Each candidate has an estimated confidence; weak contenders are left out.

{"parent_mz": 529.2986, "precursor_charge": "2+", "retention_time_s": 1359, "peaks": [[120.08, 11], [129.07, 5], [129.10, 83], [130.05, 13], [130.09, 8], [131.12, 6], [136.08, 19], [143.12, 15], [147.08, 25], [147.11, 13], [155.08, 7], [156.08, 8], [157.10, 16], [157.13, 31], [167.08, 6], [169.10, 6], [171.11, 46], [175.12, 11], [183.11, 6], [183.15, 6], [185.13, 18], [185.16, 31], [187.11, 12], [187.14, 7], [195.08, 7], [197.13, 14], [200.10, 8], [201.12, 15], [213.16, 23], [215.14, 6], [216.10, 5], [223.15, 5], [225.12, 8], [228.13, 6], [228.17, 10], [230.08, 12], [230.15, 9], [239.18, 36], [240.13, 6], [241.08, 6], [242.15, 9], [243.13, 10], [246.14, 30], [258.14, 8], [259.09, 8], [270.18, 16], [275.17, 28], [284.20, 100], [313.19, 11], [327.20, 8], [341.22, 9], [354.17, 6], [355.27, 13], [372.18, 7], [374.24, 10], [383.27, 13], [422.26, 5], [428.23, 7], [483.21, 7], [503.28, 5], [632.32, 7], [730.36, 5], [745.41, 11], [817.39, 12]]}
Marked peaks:
  147.08 y1
  275.17 y2
  374.24 y3
  503.28 y4
  632.32 y5
  745.41 y6
  185.13 b2
  313.19 b3
  129.07 y1-H2O
  130.05 y1-NH3
  258.14 y2-NH3
  428.23 y7-H2O^2
  157.13 a2
Candidates, best first: {"IAQLEEVKQ": "very strong"}
Chemical formula: C46H80N12O16; Error: +1.1 ppm; Bond coverage: 7 of 8; Protein: ATP synthase peripheral stalk subunit b, mitochondrial (Atp5pb, Q9CQQ7); Residues: 132-140; Organism: Mus musculus; Neutral mass: 1056.583 Da; Order taken from the database: I1-A2

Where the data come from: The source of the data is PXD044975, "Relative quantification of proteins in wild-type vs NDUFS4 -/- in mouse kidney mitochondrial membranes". Source species: Mus musculus. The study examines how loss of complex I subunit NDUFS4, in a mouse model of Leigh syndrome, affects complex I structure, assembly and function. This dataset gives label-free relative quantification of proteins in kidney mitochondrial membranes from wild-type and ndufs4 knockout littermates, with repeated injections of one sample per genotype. The digestion used trypsin. Recorded with HCD fragmentation (instrument: Q Exactive HF).